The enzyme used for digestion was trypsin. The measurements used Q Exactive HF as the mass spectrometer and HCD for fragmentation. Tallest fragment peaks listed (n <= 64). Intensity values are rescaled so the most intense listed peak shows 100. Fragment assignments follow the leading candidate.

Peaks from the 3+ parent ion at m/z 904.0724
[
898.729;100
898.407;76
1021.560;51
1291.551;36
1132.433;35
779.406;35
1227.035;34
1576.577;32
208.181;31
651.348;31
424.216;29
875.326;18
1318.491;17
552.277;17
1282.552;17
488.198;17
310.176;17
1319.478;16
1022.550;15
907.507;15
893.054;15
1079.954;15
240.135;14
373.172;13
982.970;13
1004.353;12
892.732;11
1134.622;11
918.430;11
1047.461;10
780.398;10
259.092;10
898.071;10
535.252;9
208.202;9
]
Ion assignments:
898.407,parent-NH3(3+)
1291.551,y21(2+)
1132.433,b9
779.406,y6
1227.035,y20(2+)
1576.577,b13
651.348,y5
424.216,y3
875.326,b7
1318.491,b11
552.277,y4
1282.552,b21(2+)
488.198,b4
310.176,y2
907.507,y7
1079.954,b18(2+)
240.135,b2-H2O
373.172,b3
982.970,y16(2+)
1004.353,b8
1134.622,y9
918.430,y15(2+)
259.092,internal-EE
898.071,parent-H2O(3+)
535.252,y4-NH3
First choice: KEDDEEEEQGEEEINKQVQNYK
Confidence in the match: high
Elemental formula: C111H172N30O49; Theoretical neutral mass: 2709.1889 Da; Mass error: +2.4 ppm; Intensity explained: 67%; Bond coverage: 17 of 21; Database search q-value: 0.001; Observed mass: 2709.195 Da